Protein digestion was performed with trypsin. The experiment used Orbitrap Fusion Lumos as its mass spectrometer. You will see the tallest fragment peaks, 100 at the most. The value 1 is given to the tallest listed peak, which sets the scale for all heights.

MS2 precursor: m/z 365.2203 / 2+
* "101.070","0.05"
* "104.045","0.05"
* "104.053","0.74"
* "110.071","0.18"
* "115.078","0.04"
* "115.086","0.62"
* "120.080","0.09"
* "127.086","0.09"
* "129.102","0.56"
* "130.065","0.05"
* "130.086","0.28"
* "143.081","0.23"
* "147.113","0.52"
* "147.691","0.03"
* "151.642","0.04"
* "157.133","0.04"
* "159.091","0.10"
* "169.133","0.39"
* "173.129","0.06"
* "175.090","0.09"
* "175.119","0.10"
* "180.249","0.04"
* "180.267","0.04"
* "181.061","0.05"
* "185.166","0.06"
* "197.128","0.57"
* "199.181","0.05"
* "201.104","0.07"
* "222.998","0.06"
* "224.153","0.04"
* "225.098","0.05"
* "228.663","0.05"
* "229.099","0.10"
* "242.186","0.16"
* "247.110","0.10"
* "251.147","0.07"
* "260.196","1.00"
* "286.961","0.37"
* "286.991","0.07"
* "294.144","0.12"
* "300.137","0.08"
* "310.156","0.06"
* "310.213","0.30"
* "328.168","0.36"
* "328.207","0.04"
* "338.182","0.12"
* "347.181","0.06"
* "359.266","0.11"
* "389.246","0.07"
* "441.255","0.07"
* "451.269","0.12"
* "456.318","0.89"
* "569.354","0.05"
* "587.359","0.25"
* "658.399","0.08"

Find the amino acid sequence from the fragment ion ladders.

From precursor m/z 365.2203 and charge 2+, the neutral mass comes to 728.426 Da.

y series (read from the C-terminus; start 19.018, water plus a proton):
y1 147.113: +128.095 = K
y2 260.196: +113.083 = L/I
y3 359.266: +99.070 = V
y4 456.318: +97.052 = P
y5 587.359: +131.041 = M
y6 658.399: +71.040 = A
Between the last y ion and the whole peptide (MH+): 71.03 = A

The spectrum matches AAMPVLK, whose calculated mass is 728.425 Da. Note that the steps do not separate L from I.

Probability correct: 99%
Peak labels: y(2) (260.20) | y(4) (456.32) | Imm-M (104.05) | a(2) (115.09) | PV internal (197.13) | y(1)-18 (129.10) | y(1) (147.11) | PV-28 internal (169.13) | MPV internal (328.17) | PVL internal (310.21) | y(1)-17 (130.09) | y(5) (587.36) | b(2) (143.08) | y(2)-18 (242.19) | y(3) (359.27) | MP internal (229.10) | AMP internal (300.14) | y(6) (658.40) | MPVL internal (441.26) | MP-28 internal (201.10) | y(4)^2+ (228.66)